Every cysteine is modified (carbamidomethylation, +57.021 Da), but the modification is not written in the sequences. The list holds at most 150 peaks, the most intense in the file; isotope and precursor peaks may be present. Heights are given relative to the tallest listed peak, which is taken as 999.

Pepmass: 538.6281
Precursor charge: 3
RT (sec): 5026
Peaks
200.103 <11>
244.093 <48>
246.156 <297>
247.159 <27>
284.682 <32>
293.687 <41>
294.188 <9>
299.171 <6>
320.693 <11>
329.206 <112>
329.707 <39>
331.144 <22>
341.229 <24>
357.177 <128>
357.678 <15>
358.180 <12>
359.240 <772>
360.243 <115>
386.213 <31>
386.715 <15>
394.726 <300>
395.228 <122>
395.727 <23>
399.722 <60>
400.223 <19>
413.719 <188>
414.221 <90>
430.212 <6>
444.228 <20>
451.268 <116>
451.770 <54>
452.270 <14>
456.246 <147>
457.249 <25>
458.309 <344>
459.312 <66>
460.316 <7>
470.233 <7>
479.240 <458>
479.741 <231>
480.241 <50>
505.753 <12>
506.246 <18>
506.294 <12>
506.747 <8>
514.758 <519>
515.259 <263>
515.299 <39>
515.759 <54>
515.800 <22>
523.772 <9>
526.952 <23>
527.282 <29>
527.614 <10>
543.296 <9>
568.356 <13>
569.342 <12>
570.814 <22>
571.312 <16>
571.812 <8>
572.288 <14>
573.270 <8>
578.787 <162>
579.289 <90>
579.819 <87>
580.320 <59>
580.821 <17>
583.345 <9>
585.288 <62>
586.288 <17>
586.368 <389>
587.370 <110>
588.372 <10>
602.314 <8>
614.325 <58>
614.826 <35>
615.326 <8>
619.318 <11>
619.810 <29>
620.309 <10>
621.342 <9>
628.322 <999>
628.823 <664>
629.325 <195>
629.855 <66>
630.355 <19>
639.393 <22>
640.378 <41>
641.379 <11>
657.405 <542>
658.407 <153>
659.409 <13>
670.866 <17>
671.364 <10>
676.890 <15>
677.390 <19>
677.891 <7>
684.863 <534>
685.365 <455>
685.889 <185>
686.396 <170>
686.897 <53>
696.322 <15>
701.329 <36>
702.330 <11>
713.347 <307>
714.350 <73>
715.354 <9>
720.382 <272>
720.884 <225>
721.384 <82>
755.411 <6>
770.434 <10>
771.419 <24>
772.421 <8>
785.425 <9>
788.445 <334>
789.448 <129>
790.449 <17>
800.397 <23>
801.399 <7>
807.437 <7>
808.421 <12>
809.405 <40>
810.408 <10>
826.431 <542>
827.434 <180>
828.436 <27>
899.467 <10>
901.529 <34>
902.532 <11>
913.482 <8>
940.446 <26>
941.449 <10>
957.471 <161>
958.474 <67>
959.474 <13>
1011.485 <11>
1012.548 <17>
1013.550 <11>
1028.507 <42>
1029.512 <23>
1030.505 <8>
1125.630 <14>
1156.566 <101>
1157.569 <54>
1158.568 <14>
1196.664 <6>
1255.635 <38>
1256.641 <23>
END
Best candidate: NELVEQIMAQVIAR
Est. probability: 99%
PTMs: none
Precursor error: +1.1 ppm
Explained intensity: 54%
Cleavages seen: 11 of 13
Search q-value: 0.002
Measured neutral mass: 1612.862 Da
Cleavage: one end was not made by the enzyme
What each peak is: 246.156 y2, 359.240 y3, 458.309 y4, 586.368 y5, 293.687 y5++, 657.405 y6, 329.206 y6++, 788.445 y7, 394.726 y7++, 901.529 y8, 451.268 y8++, 515.299 y9++, 579.819 y10++, 685.889 y12++, 244.093 b2, 357.177 b3, 456.246 b4, 585.288 b5, 713.347 b6, 826.431 b7, 957.471 b8, 1028.507 b9, 1156.566 b10, 1255.635 b11, 341.229 y3-H2O, 569.342 y5-NH3, 640.378 y6-NH3, 320.693 y6-NH3++, 771.419 y7-NH3, 386.213 y7-NH3++, 570.814 y10-H2O++, 676.890 y12-H2O++, 696.322 b6-NH3, 808.421 b7-H2O, 809.405 b7-NH3, 940.446 b8-NH3, 1011.485 b9-NH3, 807.437 precursor++, 200.103 internal-AQ, 299.171 internal-AQV, 331.144 internal-MAQ, 430.212 internal-MAQV, 444.228 internal-QIMA, 247.159 y2 iso1, 294.188 y5++ iso1, 329.707 y6++ iso1, 358.180 b3 iso1, 360.243 y3 iso1, 386.715 y7-NH3++ iso1, 395.228 y7++ iso1, 395.727 y7++ iso2, 451.770 y8++ iso1, 452.270 y8++ iso2, 457.249 b4 iso1, 459.312 y4 iso1, 460.316 y4 iso2, 515.800 y9++ iso1, 571.312 y10-H2O++ iso1, 571.812 y10-H2O++ iso2, 580.320 y10++ iso1, 580.821 y10++ iso2, 586.288 b5 iso1, 587.370 y5 iso1, 588.372 y5 iso2, 641.379 y6-NH3 iso1, 658.407 y6 iso1, 659.409 y6 iso2, 677.390 y12-H2O++ iso1, 677.891 y12-H2O++ iso2, 686.396 y12++ iso1, 686.897 y12++ iso2, 714.350 b6 iso1, 715.354 b6 iso2, 772.421 y7-NH3 iso1, 789.448 y7 iso1, 790.449 y7 iso2, 810.408 b7-NH3 iso1, 827.434 b7 iso1, 828.436 b7 iso2, 902.532 y8 iso1, 941.449 b8-NH3 iso1, 958.474 b8 iso1, 959.474 b8 iso2, 1029.512 b9 iso1, 1157.569 b10 iso1, 1158.568 b10 iso2, 1256.641 b11 iso1

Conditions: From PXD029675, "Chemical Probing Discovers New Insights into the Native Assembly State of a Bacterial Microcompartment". The sample originates from Salmonella enterica subsp. enterica serovar Typhimurium str. LT2. The peptides result from digestion with trypsin. Fragment spectra were generated by CID and measured on Orbitrap Fusion Lumos.